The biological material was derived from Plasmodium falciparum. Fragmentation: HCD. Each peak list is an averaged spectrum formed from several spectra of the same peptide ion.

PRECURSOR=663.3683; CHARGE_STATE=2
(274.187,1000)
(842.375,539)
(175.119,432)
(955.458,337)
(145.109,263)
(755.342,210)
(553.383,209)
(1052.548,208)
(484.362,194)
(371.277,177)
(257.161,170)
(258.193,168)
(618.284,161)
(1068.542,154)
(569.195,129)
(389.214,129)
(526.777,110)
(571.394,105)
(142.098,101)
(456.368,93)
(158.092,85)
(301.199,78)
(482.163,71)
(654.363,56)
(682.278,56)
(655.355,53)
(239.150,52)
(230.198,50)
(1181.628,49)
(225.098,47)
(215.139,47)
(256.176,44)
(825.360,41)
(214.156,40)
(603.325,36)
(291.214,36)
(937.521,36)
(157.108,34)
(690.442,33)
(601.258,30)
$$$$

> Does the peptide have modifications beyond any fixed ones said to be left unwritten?
The answer is yes: an iTRAQ 4-plex tag on the N-terminus.

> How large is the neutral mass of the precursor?
M = (m/z − 1.00728) × 2 = 1324.722 Da.

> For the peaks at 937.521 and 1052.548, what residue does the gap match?
The gap amounts to 115.027; the matching residue is aspartate (D) at residue mass 115.027.

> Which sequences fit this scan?
#1 (+144.10)-LIISHNDDVR	secure

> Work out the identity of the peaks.
- cleaved tag, 145.109
- y1-H2O, 157.108
- y1-NH3, 158.092
- y1, 175.119
- int SH, 225.098
- a1, 230.198
- y2-H2O, 256.176
- y2-NH3, 257.161
- b1, 258.193
- y2, 274.187
- b2, 371.277
- y3, 389.214
- a3, 456.368
- int HNDD, 482.163
- b3, 484.362
- b8++, 526.777
- b4-H2O, 553.383
- b4, 571.394
- y5-NH3, 601.258
- y5, 618.284
- precursor-H2O++, 654.363
- b5-H2O, 690.442
- y6, 755.342
- y7, 842.375
- b7, 937.521
- y8, 955.458
- b8, 1052.548
- y9, 1068.542

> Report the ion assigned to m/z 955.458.
The ion observed at m/z 955.458 is y8. It represents the last 8 residues (ISHNDDVR), charge 1+.

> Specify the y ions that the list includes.
y1, y2, y3, y5, y6, y7, y8 and y9.

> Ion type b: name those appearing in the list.
b1, b2, b3, b4, b7 and b8.